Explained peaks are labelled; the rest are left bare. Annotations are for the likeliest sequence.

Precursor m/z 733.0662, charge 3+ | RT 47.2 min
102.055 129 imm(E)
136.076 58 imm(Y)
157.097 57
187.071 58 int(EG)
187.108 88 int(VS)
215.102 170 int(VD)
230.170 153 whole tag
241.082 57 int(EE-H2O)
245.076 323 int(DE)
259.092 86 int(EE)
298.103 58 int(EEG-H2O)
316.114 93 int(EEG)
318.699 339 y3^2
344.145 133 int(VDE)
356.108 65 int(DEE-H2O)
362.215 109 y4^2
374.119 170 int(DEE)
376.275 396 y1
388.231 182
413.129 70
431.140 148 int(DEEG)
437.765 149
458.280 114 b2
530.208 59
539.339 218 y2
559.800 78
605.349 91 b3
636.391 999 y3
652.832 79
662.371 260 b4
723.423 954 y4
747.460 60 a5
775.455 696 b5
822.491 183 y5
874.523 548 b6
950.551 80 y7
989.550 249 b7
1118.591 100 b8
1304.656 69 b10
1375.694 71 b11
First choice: [TMT6plex]-EVFGIVDEEGAVSPYK[TMT6plex] (confident)
Modified residues: a TMT 6/10/11-plex tag on the N-terminus and a TMT 6/10/11-plex tag on K16 | Theoretical neutral mass: 2196.1720 Da | Precursor mass error: +2.2 ppm | Intensity explained: 92% | Backbone bonds with an ion: 14 of 15 | Protein: Rho termination factor, N-terminal domain (DQK91_04380, A0A6P1ZP84) | Position in protein: 34-49 | Species: Oceanidesulfovibrio marinus | Order taken from the database: E1-V2

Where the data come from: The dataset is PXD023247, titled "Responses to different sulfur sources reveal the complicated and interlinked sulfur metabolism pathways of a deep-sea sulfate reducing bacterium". Sample origin: Oceanidesulfovibrio marinus. Digest: trypsin. Acquisition details: instrument Q Exactive Plus, fragmentation HCD.